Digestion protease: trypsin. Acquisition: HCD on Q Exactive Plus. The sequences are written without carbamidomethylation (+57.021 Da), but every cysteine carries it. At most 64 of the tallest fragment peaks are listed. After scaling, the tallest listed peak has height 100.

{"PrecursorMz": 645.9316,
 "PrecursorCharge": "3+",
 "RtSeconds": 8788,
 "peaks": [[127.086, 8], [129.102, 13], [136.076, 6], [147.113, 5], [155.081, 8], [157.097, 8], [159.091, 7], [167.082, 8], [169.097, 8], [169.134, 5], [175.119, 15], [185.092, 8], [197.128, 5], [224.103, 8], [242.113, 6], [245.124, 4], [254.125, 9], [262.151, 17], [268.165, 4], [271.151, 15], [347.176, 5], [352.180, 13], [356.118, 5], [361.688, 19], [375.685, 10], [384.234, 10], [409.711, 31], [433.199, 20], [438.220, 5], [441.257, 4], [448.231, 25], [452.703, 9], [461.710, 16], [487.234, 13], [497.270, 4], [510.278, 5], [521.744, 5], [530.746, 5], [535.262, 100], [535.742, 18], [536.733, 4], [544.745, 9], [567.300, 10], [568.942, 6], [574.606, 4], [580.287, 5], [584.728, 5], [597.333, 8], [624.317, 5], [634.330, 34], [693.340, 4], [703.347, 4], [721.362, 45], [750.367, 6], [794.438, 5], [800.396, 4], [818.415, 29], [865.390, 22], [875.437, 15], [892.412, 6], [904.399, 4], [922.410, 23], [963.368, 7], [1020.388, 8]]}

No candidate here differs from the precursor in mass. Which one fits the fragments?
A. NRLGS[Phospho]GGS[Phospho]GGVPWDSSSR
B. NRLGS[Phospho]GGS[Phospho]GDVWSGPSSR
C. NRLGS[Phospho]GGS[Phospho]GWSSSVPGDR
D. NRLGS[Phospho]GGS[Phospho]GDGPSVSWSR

The peptide is NRLGS[Phospho]GGS[Phospho]GDGPSVSWSR (D).

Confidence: 99%
What each peak is: 535.262 [y4+] | 721.362 [y6+] | 634.330 [y5+] | 409.711 [y7++] | 818.415 [y7+] | 448.231 [y3+] | 262.151 [y2+] | 875.437 [y8+] | 271.151 [b2+] | 175.119 [y1+] | 352.180 [y6-H2O++] | 384.234 [b3+] | 567.300 [b6-H3PO4+] | 254.125 [b2-NH3+] | 1020.388 [b11-H3PO4+] | 224.103 [internal GPS-H2O] | 185.092 [internal PS] | 157.097 [internal PS-CO] | 155.081 [internal GP] | 167.082 [internal PS-H2O] | 127.086 [internal GP-CO] | 963.368 [b10-H3PO4+] | 159.091 [imm. W] | 242.113 [internal GPS] | 510.278 [b5-H3PO4+] | 624.317 [b7-H3PO4+] | 438.220 [y8++] | 245.124 [y2-NH3+] | 441.257 [b4+] | 703.347 [y6-H2O+]